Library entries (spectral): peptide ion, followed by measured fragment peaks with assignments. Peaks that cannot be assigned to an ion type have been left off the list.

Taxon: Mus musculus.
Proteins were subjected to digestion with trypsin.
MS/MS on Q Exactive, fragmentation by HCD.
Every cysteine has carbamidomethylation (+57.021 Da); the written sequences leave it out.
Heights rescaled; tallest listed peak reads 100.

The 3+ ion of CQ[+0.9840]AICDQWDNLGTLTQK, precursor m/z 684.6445
147.11 8 y1
159.09 89 immonium W
276.07 10 int(CD)
290.08 8 b2
361.11 64 b3
376.22 39 y3
474.20 33 b4
489.30 15 y4
647.37 100 y6
749.25 13 b6
760.46 15 y7
874.50 47 y8
877.31 38 b7
972.50 10 y9-NH3
989.53 55 y9
1175.61 27 y10
Estimated probability: 98%